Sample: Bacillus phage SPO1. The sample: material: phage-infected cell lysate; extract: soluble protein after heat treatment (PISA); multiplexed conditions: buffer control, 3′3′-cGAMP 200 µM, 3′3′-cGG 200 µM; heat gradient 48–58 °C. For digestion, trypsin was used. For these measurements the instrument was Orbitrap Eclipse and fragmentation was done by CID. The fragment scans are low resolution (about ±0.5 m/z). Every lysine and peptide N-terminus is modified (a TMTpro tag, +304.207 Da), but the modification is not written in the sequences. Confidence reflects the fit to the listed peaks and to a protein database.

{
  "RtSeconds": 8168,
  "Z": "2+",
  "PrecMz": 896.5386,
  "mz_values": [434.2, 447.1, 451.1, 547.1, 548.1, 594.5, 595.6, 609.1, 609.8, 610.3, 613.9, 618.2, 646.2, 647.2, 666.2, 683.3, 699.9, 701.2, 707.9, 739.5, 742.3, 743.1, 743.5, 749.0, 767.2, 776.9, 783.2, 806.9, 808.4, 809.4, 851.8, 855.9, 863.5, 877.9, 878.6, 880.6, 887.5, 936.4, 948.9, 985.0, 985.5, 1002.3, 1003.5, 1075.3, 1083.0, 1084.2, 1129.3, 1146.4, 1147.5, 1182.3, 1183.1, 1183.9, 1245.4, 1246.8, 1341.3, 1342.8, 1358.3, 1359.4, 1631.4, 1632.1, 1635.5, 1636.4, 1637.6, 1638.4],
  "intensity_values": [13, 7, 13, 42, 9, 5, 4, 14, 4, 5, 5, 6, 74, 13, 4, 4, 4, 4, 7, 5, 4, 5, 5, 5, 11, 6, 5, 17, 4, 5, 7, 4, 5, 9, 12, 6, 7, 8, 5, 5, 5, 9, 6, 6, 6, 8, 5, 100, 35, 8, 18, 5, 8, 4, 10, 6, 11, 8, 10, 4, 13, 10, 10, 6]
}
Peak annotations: [(451.1, "y1 +K"), (936.4, "y5"), (1146.4, "y7 +PI"), (1245.4, "y8 +V"), (1358.3, "y9 +L"), (547.1, "b2 +EL"), (646.2, "b3 +V"), (743.1, "b4 +P"), (985.5, "b6 +IE"), (1084.2, "b7 +V"), (1341.3, "b9 +QE"), (618.2, "a3"), (434.2, "b1 or y1-NH3"), (887.5, "prec-H2O++"), (548.1, "b2 M+1"), (647.2, "b3 M+1"), (1147.5, "y7 M+1"), (1359.4, "y9 M+1")]
ID: ELVPIEVQEK 0.99
Chemical formula: C69[13C]14H140N14[15N]4O24
Calculated monoisotopic mass: 1791.0639 Da
Backbone bonds with an ion: 8 of 9
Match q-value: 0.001